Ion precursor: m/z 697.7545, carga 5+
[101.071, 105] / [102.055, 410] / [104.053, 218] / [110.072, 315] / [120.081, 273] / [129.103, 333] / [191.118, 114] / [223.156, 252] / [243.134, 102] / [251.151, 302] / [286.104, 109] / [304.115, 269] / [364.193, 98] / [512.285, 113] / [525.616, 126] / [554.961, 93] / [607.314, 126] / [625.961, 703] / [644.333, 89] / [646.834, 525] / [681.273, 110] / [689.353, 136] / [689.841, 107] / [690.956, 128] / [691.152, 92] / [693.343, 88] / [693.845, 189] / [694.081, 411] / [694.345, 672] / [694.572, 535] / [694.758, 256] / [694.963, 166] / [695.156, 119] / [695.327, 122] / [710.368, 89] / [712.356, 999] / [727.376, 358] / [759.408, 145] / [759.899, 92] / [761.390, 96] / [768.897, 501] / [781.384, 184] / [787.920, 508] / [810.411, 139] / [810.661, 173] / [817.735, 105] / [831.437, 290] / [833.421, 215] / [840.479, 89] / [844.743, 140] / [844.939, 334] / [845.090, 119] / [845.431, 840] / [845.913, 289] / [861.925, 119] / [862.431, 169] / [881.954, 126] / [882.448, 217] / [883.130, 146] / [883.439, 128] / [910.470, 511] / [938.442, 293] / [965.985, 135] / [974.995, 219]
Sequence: HIEAVGMVRPMAMLEGTSPTHTGQLISQHKLD [good]
PTMs: none | Elemental formula: C149H246N44O46S3 | Precursor mass error: -1.8 ppm | Share of listed intensity explained: 52% | Bonds covered: 14 of 31 | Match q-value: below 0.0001 | Neutral mass: 3483.736 Da
Labelled peaks:
[101.071, 105] "imm. Q" / [102.055, 410] "imm. E" / [104.053, 218] "imm. M" / [110.072, 315] "imm. H" / [120.081, 273] "?" / [129.103, 333] "?" / [191.118, 114] "?" / [223.156, 252] "a2" / [243.134, 102] "y6+++" / [251.151, 302] "b2" / [286.104, 109] "?" / [304.115, 269] "?" / [364.193, 98] "y6++" / [512.285, 113] "y4" / [525.616, 126] "y14+++" / [554.961, 93] "?" / [607.314, 126] "b6" / [625.961, 703] "?" / [644.333, 89] "?" / [646.834, 525] "b12++" / [681.273, 110] "?" / [689.353, 136] "?" / [689.841, 107] "?" / [690.956, 128] "?" / [691.152, 92] "?" / [693.343, 88] "?" / [693.845, 189] "?" / [694.081, 411] "?" / [694.345, 672] "prec-NH3^5" / [694.572, 535] "?" / [694.758, 256] "?" / [694.963, 166] "?" / [695.156, 119] "?" / [695.327, 122] "?" / [710.368, 89] "?" / [712.356, 999] "b13++" / [727.376, 358] "y6" / [759.408, 145] "?" / [759.899, 92] "b14-H2O++" / [761.390, 96] "?" / [768.897, 501] "b14++" / [781.384, 184] "?" / [787.920, 508] "y14++" / [810.411, 139] "?" / [810.661, 173] "?" / [817.735, 105] "?" / [831.437, 290] "y15++" / [833.421, 215] "b15++" / [840.479, 89] "?" / [844.743, 140] "b24+++" / [844.939, 334] "?" / [845.090, 119] "?" / [845.431, 840] "?" / [845.913, 289] "?" / [861.925, 119] "b16++" / [862.431, 169] "b16++ M+1" / [881.954, 126] "y16++" / [882.448, 217] "b25+++" / [883.130, 146] "?" / [883.439, 128] "y24+++" / [910.470, 511] "y17++" / [938.442, 293] "?" / [965.985, 135] "y18-H2O++" / [974.995, 219] "y18++"

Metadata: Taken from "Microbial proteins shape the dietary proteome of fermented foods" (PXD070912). Experimental condition: material: tempeh; extract: SDS lysate, S-Trap tryptic peptides. The digestion used trypsin. The instrument in this experiment was Orbitrap Exploris 480; ions were fragmented by HCD.